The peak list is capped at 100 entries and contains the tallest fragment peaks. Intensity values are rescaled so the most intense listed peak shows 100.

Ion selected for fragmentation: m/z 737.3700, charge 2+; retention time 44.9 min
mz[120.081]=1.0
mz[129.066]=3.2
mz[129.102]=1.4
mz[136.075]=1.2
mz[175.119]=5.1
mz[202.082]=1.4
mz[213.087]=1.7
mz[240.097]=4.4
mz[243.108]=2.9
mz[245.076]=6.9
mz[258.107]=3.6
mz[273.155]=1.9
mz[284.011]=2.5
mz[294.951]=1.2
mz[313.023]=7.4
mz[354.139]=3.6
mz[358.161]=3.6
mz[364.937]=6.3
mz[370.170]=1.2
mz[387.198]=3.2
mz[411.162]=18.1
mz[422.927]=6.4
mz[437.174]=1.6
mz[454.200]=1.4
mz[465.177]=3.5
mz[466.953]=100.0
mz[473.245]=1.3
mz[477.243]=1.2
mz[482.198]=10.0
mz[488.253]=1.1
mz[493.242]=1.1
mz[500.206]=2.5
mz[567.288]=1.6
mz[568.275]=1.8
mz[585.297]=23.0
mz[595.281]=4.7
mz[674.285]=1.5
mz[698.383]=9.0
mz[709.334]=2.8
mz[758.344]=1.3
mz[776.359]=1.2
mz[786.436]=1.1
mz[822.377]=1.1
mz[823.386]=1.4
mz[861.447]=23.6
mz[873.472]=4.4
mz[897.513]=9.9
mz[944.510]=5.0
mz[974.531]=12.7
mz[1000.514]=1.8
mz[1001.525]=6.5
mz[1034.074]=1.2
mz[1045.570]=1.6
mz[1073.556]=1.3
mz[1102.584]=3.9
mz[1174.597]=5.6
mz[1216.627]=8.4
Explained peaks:
- 129.07: int(GA)
- 136.08: imm(Y)
- 175.12: y1
- 213.09: int(PD)
- 240.10: b2-H2O
- 243.11: int(QN)
- 258.11: b2
- 354.14: b3-H2O
- 370.17: y3-NH3
- 387.20: y3
- 411.16: b4-H2O
- 482.20: b5-H2O
- 488.25: y4
- 500.21: b5
- 567.29: y5-H2O
- 568.28: y5-NH3
- 585.30: y5
- 595.28: b6-H2O
- 698.38: y6
- 758.34: b7-H2O
- 776.36: b7
- 861.45: y7
- 974.53: y8
- 1045.57: y9
- 1102.58: y10
- 1216.63: y11
Peptide candidates:
#1 EQNGAIYLPTPDR: confident, 99%
Theoretical neutral mass: 1472.7260 Da; Error: -0.3 ppm; Backbone bonds with an ion: 10 of 12; Source protein: Major histocompatibility complex class I-related protein 1 (MR1, Q95460); Location: 329-341

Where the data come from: The sample was sourced from Homo sapiens. Protein digestion was performed with trypsin. Fragmented using HCD.